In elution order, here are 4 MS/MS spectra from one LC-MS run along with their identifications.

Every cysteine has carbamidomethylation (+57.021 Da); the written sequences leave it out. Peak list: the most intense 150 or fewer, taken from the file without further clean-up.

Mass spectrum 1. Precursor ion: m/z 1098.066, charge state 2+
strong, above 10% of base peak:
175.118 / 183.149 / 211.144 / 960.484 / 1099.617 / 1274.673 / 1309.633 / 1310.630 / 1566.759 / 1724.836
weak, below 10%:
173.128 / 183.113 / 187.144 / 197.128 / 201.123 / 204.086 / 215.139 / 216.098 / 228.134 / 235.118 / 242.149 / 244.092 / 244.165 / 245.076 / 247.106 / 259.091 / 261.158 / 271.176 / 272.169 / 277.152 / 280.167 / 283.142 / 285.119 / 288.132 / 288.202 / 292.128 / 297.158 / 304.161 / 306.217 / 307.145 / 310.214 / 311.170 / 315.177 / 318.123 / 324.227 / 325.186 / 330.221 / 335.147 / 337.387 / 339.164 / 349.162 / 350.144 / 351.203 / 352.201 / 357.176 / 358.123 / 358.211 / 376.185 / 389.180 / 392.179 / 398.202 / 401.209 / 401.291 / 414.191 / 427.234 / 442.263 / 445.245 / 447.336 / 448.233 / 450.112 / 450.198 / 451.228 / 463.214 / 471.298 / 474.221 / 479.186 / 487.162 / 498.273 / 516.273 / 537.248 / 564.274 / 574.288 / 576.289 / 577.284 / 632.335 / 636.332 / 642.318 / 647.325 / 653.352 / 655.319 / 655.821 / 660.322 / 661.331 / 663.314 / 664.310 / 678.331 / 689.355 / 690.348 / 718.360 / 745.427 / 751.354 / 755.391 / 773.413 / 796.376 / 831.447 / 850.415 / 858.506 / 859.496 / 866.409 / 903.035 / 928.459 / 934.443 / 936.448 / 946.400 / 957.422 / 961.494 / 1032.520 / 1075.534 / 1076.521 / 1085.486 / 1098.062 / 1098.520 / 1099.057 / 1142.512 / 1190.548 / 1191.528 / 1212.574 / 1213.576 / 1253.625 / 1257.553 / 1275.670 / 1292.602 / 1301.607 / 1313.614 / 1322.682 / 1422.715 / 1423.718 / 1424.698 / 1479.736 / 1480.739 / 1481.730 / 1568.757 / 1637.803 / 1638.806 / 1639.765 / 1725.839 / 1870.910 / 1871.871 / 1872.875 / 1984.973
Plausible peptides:
1. IPIFSASGLPHDEIAAQICR	0.99
Fragment annotation:
175.118: y1
335.147: y2
448.233: y3
576.289: y4
647.325: y5
718.360: y6
831.447: y7
960.484: y8
1075.534: y9
1212.574: y10
1309.633: y11
655.319: y11++
1422.715: y12
1479.736: y13
1566.759: y14
1637.803: y15
1724.836: y16
1871.871: y17
936.448: y17++
1984.973: y18
211.144: b2
324.227: b3
471.298: b4
773.413: b8
318.123: y2-NH3
1292.602: y11-NH3
1032.520: y19-H2O++
306.217: b3-H2O
755.391: b8-H2O
183.149: a2
1098.062: precursor++
216.098: internal-ASG
235.118: internal-PH
242.149: internal-QI
245.076: internal-DE
261.158: internal-IF
350.144: internal-PHD
358.211: internal-PIF
445.245: internal-PIFS
479.186: internal-PHDE
961.494: y8 iso1
1213.576: y10 iso1
1310.630: y11 iso1
1423.718: y12 iso1
1480.739: y13 iso1
1481.730: y13 iso2
1638.806: y15 iso1
1725.839: y16 iso1

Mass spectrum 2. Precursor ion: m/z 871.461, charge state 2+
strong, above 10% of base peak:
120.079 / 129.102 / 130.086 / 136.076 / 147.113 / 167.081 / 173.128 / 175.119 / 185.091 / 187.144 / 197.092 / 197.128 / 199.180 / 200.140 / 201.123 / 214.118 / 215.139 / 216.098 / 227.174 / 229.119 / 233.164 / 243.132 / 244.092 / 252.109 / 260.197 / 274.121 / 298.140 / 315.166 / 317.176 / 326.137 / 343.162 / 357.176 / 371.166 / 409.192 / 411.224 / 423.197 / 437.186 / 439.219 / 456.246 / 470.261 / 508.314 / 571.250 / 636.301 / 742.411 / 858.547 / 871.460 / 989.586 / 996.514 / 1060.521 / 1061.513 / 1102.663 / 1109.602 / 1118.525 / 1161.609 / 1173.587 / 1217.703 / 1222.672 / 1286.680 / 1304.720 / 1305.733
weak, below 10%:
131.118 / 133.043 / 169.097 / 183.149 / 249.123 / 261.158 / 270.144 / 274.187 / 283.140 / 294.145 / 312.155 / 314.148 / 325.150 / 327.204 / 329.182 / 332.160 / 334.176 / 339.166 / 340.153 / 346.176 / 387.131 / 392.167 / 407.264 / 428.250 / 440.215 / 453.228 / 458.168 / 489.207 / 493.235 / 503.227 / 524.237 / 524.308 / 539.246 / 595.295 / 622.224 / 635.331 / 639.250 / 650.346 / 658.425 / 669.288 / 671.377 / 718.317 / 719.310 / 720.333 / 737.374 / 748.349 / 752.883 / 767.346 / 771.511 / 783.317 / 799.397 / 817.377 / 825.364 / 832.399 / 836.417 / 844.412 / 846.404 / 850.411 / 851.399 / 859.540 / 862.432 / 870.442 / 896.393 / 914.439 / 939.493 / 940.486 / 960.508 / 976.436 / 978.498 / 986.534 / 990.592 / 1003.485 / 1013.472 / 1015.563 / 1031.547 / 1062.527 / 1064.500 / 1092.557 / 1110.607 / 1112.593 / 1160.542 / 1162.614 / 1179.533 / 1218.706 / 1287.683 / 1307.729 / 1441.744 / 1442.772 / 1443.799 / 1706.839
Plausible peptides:
1. VNELIIGGGM(+15.99)AYTFLK	0.99
Fragment annotation:
147.113: y1
260.197: y2
407.264: y3
508.314: y4
671.377: y5
742.411: y6
1003.485: y9
1060.521: y10
1173.587: y11
1286.680: y12
214.118: b2
343.162: b3
456.246: b4
129.102: y1-H2O
130.086: y1-NH3
939.493: y9-CH4SO
996.514: y10-CH4SO
1109.602: y11-CH4SO
635.331: y12-NH3++
197.092: b2-NH3
325.150: b3-H2O
326.137: b3-NH3
439.219: b4-NH3
315.166: a3
428.250: a4
871.460: precursor++
339.166: internal-NEL-H2O
357.176: internal-NEL
470.261: internal-NELI
120.079: immonium F
136.076: immonium Y
1110.607: y11-CH4SO iso1
1287.683: y12 iso1

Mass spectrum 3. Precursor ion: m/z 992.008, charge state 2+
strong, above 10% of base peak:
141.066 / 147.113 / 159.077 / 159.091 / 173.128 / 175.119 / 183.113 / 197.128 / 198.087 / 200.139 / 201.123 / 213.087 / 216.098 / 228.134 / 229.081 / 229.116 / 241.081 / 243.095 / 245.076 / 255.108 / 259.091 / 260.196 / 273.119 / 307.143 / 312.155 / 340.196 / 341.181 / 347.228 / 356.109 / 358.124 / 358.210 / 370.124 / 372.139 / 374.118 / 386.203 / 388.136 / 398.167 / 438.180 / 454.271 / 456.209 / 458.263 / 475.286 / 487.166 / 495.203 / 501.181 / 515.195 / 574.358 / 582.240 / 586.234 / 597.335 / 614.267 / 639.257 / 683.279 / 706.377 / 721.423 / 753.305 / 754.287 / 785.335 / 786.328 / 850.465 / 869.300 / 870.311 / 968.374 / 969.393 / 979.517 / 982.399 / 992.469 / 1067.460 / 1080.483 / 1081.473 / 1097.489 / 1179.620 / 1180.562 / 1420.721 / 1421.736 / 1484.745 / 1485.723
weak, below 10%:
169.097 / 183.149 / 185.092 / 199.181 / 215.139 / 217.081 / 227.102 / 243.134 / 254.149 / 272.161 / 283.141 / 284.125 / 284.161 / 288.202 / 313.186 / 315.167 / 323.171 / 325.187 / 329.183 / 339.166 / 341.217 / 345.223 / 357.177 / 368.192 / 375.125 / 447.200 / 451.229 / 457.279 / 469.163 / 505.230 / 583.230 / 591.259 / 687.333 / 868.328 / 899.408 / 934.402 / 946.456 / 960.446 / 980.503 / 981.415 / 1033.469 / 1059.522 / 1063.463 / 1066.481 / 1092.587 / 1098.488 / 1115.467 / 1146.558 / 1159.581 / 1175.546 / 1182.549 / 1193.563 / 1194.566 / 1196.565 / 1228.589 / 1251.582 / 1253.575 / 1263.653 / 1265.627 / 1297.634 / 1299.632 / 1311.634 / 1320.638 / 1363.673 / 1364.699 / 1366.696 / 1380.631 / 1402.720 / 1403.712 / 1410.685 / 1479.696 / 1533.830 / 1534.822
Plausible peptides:
1. GTNIIGTM(+15.99)SLEEFVQSLK	0.99
Fragment annotation:
147.113: y1
260.196: y2
347.228: y3
475.286: y4
574.358: y5
721.423: y6
850.465: y7
979.517: y8
1092.587: y9
1179.620: y10
159.077: b2
273.119: b3
386.203: b4
457.279: y4-H2O
458.263: y4-NH3
1410.685: y12-NH3
1420.721: y13-CH4SO
141.066: b2-H2O
255.108: b3-H2O
368.192: b4-H2O
358.210: a4
1421.736: y13-CH4SO iso1

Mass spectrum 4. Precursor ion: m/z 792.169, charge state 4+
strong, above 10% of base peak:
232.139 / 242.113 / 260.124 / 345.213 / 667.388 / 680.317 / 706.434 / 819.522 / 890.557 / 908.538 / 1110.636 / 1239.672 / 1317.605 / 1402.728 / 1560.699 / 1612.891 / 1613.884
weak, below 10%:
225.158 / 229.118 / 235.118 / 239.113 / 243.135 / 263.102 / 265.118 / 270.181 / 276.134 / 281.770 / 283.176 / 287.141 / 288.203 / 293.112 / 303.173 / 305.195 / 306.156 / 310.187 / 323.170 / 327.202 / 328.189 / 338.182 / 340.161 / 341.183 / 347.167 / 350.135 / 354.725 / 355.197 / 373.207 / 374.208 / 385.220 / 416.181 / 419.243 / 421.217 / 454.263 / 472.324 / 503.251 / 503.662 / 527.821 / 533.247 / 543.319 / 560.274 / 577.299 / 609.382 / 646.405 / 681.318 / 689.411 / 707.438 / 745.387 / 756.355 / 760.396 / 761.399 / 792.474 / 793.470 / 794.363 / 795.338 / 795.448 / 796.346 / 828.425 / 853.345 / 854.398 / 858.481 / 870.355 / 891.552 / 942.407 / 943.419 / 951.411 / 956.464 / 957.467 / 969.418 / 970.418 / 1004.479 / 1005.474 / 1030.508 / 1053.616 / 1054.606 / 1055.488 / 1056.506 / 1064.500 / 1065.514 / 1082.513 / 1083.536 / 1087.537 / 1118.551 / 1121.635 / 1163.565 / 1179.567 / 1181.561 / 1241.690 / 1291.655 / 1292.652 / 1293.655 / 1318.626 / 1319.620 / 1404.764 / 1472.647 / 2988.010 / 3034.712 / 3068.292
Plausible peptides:
1. TTGIVLDSGDGVTHTVPIYEGYALPHAILR	0.90
Fragment annotation:
288.203: y2
472.324: y4
609.382: y5
305.195: y5++
706.434: y6
819.522: y7
890.557: y8
1053.616: y9
1110.636: y10
1239.672: y11
1612.891: y14
260.124: b3
373.207: b4
689.411: y6-NH3
242.113: b3-H2O
355.197: b4-H2O
454.263: b5-H2O
345.213: a4
229.118: internal-LD
235.118: internal-PH
239.113: internal-TH
265.118: internal-YE-CO
270.181: internal-GIV
293.112: internal-YE
306.156: internal-PHA
338.182: internal-VTH
340.161: internal-THT
350.135: internal-YEG
374.208: internal-PIY
503.251: internal-PIYE
560.274: internal-PIYEG
707.438: y6 iso1
891.552: y8 iso1

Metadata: Derived from Schistosoma mansoni. Recorded for this sample: material: male posterior third (back end); time: adult, 45 days after mouse infection; sex: male. The proteins underwent trypsin digestion.